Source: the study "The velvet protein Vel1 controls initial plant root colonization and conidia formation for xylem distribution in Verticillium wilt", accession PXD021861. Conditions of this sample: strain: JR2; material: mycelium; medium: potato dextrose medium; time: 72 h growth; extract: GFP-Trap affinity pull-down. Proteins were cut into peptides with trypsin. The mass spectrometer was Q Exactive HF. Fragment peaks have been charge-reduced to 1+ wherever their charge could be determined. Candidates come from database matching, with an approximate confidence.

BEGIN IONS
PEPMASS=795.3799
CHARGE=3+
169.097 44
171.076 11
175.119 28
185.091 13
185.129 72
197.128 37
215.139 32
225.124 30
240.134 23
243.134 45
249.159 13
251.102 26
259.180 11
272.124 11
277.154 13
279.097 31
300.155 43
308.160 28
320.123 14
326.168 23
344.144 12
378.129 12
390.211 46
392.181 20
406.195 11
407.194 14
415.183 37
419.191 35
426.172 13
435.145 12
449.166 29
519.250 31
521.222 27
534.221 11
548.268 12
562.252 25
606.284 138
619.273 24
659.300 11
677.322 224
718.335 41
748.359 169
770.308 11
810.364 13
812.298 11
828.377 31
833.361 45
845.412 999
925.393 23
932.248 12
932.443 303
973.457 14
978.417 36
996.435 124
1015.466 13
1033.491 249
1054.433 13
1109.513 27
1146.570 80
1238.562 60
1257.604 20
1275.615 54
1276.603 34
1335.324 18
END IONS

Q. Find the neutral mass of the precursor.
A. Evaluating 3 × (m/z − 1.00728) gives 2383.118 Da.

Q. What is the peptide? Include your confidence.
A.
- ALDDFGVDYIELTSPAASEQSR (99%)

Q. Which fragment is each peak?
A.
m/z 845.412: y8
m/z 932.443: y9
m/z 1033.491: y10
m/z 677.322: y6
m/z 748.359: y7
m/z 606.284: y5
m/z 996.435: b9
m/z 1146.570: y11
m/z 185.129: b2
m/z 1238.562: b11
m/z 1275.615: y12
m/z 390.211: y3
m/z 833.361: b8
m/z 243.134: internal IE
m/z 169.097: internal PA
m/z 300.155: b3
m/z 718.335: b7
m/z 197.128: internal LT-H2O
m/z 415.183: b4
m/z 978.417: b9-H2O
m/z 419.191: internal DFGV
m/z 215.139: internal LT
m/z 828.377: y8-NH3
m/z 279.097: internal DY
m/z 519.250: y4
m/z 225.124: internal IE-H2O
m/z 175.119: y1
m/z 1109.513: b10
m/z 521.222: internal DYIE
m/z 251.102: internal DY-CO
m/z 562.252: b5
m/z 619.273: b6
m/z 240.134: internal PAA
m/z 1257.604: y12-H2O
m/z 392.181: internal DYI
m/z 320.123: internal DFG
m/z 277.154: internal YI
m/z 249.159: internal YI-CO
m/z 185.091: internal SP
m/z 344.144: internal LDD
m/z 378.129: internal DDF
m/z 406.195: internal YIE
m/z 272.124: internal GVD

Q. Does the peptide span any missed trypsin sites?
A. The peptide contains none.

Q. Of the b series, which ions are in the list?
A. b2, b3, b4, b5, b6, b7, b8, b9, b10 and b11.

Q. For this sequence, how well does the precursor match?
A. Calculated m/z: 795.3799; error: 0.0 ppm.

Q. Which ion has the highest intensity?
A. The m/z 845.412 peak is y8, meaning the last 8 residues (PAASEQSR), charge 1+.